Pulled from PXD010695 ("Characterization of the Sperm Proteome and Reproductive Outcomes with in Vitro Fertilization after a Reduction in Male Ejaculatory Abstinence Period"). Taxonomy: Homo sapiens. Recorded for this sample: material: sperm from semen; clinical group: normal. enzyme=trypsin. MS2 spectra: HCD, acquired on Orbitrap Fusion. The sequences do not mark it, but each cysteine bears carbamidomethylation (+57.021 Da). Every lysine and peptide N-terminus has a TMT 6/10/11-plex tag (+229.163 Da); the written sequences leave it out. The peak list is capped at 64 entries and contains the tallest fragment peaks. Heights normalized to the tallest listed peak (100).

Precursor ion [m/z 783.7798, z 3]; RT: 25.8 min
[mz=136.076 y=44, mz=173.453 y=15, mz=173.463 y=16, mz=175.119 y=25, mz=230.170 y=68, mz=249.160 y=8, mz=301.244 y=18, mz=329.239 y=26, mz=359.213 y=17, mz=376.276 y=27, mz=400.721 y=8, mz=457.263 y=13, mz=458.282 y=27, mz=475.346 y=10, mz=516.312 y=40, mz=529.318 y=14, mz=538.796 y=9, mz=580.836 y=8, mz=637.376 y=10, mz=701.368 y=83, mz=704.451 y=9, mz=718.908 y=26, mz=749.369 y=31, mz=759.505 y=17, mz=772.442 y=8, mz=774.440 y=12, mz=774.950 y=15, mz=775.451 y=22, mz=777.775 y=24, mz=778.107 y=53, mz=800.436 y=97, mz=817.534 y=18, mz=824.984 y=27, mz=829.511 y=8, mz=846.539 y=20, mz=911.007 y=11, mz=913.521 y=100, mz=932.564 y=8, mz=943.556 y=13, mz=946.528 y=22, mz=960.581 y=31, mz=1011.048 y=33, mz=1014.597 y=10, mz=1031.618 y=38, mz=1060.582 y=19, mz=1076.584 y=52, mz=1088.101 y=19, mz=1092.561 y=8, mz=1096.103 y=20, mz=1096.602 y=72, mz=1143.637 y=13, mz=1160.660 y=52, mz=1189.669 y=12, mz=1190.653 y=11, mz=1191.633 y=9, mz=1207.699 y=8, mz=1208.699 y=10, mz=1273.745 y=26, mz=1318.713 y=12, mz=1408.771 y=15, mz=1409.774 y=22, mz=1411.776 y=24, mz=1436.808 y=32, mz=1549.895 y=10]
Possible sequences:
#1 VEAGDVIYIEANSGAVKR: 99%
Calculated monoisotopic mass: 2348.3106 Da | Error: +3.0 ppm | Explained intensity: 72% | Bonds covered: 13 of 17 | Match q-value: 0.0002 | Order not shown by the fragments: G4-D5, G14-K17
What each peak is:
175.119: y(1)
759.505: y(5)
846.539: y(6)
960.581: y(7)
1031.618: y(8)
516.312: y(8)++
1160.660: y(9)
580.836: y(9)++
1273.745: y(10)
637.376: y(10)++
1436.808: y(11)
718.908: y(11)++
1549.895: y(12)
775.451: y(12)++
824.984: y(13)++
911.007: y(15)++
946.528: y(16)++
1011.048: y(17)++
329.239: b(1)
458.282: b(2)
529.318: b(3)
701.368: b(5)
800.436: b(6)
913.521: b(7)
1076.584: b(8)
1189.669: b(9)
1318.713: b(10)
1088.101: b(17)++
829.511: y(6)-NH3
943.556: y(7)-NH3
1014.597: y(8)-NH3
1143.637: y(9)-NH3
301.244: a(1)
772.442: a(6)
777.775: precursor-H2O+++
778.107: precursor-NH3+++
136.076: Y immonium
230.170: cleaved tag
Apparently also in the isolation window: EAGFDLTQVK, 2+, precursor 783.45. Ions: y(1) 376.276, y(2) 475.346, y(4) 704.451, b(5) 749.369, y(5) 817.534, y(6) 932.564